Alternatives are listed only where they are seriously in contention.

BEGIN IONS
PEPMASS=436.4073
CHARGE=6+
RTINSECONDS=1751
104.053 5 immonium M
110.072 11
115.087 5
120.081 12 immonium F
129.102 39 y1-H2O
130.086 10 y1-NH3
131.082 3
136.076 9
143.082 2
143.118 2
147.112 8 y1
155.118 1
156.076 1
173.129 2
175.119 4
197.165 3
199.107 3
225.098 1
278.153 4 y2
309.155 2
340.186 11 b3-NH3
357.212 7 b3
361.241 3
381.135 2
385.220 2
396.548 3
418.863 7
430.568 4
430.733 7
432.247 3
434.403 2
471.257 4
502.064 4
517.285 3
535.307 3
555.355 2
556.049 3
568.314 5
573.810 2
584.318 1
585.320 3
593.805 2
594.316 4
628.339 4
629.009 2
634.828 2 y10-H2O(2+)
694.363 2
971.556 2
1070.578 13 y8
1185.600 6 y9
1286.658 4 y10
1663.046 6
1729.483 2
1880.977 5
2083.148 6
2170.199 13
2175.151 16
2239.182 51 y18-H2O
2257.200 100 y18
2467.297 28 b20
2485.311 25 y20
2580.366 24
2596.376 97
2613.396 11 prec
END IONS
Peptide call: KIDARERKAKMTDFDRFKVMK (90%)
Modifications: none
Formula: C114H193N35O31S2
Monoisotopic mass: 2612.4043 Da
Precursor mass error: -1.6 ppm
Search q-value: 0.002

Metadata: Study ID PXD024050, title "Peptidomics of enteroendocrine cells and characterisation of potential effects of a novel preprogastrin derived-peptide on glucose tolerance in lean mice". The biological material was derived from Mus musculus. Peptidomics of mouse enteroendocrine cells (FACS-purified NeuroD1/YFP-positive cells), gastrointestinal tissue and primary intestinal culture supernatants to identify novel gut-derived peptides. Designs include regional comparison along the gut, basal versus forskolin/IBMX/glucose-stimulated secretion, and lean versus high fat diet-fed mice. Selected candidate peptides were then tested in vivo for effects on glucose tolerance. The experiment did not involve protease digestion of the sample. Mass spectrometer used: Q Exactive.